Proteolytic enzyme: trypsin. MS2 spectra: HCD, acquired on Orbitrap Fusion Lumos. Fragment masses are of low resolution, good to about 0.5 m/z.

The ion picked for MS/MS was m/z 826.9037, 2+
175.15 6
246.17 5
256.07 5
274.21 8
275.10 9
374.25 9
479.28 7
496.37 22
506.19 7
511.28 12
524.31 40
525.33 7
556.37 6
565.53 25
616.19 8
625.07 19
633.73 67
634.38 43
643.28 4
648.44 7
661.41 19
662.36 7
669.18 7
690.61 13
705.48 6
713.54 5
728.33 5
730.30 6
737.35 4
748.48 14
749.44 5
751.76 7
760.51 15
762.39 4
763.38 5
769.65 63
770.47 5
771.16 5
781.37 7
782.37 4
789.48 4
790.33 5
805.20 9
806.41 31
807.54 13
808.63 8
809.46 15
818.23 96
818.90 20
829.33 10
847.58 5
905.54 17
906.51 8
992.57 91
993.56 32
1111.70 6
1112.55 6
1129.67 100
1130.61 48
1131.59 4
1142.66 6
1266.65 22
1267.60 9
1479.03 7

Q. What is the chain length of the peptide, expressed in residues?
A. Residue count: 16.

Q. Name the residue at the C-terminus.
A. Arginine (R).

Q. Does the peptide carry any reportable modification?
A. No modifications to list.

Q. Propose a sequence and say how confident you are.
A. DGTIHHSVTGHHGAAR (99%)

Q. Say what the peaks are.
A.
- y1, 175.15
- b3-H2O, 256.07
- b3, 274.21
- y4, 374.25
- a5, 496.37
- b5-H2O, 506.19
- y5, 511.28
- b5, 524.31
- b5 iso1, 525.33
- y11-H2O²⁺, 556.37
- y11²⁺, 565.53
- y12-H2O²⁺, 625.07
- y12²⁺, 633.73
- b6-H2O, 643.28
- y6, 648.44
- b6, 661.41
- b6 iso1, 662.36
- y13²⁺, 690.61
- y7, 705.48
- b7-H2O, 730.30
- b7, 748.48
- b7 iso1, 749.44
- y15-H2O²⁺, 760.51
- y15²⁺, 769.65
- y8-NH3, 789.48
- y8, 806.41
- y8 iso1, 807.54
- p-H2O²⁺, 818.23
- b8-H2O, 829.33
- b8, 847.58
- y9, 905.54
- y9 iso1, 906.51
- y10, 992.57
- y10 iso1, 993.56
- y11-H2O, 1111.70
- y11, 1129.67
- y11 iso1, 1130.61
- b11, 1142.66
- y12, 1266.65
- y12 iso1, 1267.60

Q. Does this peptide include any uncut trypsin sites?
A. It has none.

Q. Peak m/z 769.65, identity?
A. m/z 769.65 represents y15²⁺, namely the last 15 residues (GTIHHSVTGHHGAAR), charge 2+.